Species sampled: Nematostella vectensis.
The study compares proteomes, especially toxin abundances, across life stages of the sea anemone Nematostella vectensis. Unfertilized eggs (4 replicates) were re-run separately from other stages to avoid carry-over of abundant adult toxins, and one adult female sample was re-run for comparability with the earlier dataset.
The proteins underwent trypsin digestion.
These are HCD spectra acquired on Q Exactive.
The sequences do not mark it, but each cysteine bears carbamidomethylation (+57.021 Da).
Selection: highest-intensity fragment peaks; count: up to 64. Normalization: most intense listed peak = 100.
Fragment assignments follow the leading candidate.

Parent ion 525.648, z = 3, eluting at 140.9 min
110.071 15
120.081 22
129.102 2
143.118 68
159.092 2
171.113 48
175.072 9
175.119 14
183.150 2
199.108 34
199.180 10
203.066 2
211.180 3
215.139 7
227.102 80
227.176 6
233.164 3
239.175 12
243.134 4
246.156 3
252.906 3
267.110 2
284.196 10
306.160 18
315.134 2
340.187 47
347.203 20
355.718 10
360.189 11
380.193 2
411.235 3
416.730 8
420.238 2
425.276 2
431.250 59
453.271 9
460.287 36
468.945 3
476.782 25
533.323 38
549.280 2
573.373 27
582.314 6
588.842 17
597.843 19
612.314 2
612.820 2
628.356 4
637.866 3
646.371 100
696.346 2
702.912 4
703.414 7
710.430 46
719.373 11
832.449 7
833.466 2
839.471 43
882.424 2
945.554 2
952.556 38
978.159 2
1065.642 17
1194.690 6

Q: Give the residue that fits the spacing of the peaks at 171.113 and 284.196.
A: A difference of 113.083 is observed; it matches leucine or isoleucine (L/I), residue mass 113.084.

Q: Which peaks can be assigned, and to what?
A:
110.071 immonium H
143.118 a2+
171.113 b2+
175.119 y1+
199.108 int(PE-CO)
199.180 int(LL-CO)
215.139 int(LT)
227.102 int(PE)
227.176 int(LL)
243.134 int(EI)
246.156 y2+
267.110 int(EH)
284.196 b3+
340.187 int(LPE)
347.203 y3+
355.718 y6++
380.193 int(LEH)
411.235 y7-H2O++
420.238 y7++
431.250 y11+++
453.271 int(LLPE)
460.287 y4+
468.945 y12+++
476.782 y8++
533.323 y9++
573.373 y5+
582.314 int(PEILE)
588.842 y10-H2O++
597.843 y10++
646.371 y11++
702.912 y12++
710.430 y6+
719.373 int(PEILEH)
839.471 y7+
952.556 y8+
1065.642 y9+
1194.690 y10+

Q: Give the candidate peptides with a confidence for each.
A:
  GLLPEILEHLLTAR	99%